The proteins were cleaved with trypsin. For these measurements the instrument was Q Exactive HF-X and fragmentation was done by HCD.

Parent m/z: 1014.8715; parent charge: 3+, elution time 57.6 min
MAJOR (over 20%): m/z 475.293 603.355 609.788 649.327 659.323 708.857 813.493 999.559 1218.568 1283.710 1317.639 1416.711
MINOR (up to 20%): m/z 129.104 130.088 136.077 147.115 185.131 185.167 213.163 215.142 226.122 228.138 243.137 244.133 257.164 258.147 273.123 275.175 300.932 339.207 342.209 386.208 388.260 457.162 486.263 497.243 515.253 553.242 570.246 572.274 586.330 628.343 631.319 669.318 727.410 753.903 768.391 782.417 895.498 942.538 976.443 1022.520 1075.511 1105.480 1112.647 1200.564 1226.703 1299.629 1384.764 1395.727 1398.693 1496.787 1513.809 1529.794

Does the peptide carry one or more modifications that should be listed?
No, none to report.

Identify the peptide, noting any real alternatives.
EIDKYPDDEIVVLETGNLGEPIQSLQK, firm

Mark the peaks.
y1	147.115
y2	275.175
y3	388.260
y4	475.293
y5	603.355
y7	813.493
y8	942.538
y9	999.559
y10	1112.647
y12	1283.710
y13	1384.764
y14	1513.809
b2	243.137
b4	486.263
b5	649.327
b8	976.443
b9	1105.480
b9^2+	553.242
b10	1218.568
b10^2+	609.788
b11	1317.639
b11^2+	659.323
b12	1416.711
b12^2+	708.857
b13	1529.794
b18^2+	1022.520
y1-H2O	129.104
y1-NH3	130.088
y2-H2O	257.164
y2-NH3	258.147
y5-NH3	586.330
y14-NH3	1496.787
b5-H2O	631.319
b10-H2O	1200.564
b11-H2O	1299.629
b12-H2O	1398.693
a2	215.142
internal-IV-CO	185.167
internal-IV	213.163
internal-NL	228.138
internal-DK	244.133
internal-TGN	273.123
internal-PIQ	339.207
internal-EIV	342.209
internal-TGNL	386.208
internal-PDDE	457.162
internal-PDDEI	570.246
internal-PDDEIV	669.318
immonium Y	136.077

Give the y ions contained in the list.
y1, y2, y3, y4, y5, y7, y8, y9, y10, y12, y13 and y14.

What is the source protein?
Ribonuclease J (rnj, A0AAW9K6W0, Carnobacterium maltaromaticum), residues 282 to 308.

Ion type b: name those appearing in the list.
b2, b4, b5, b8, b9, b10, b11, b12, b13 and b18.

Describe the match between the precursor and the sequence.
With a calculated m/z of 1014.8554, the error comes to +15.8 ppm.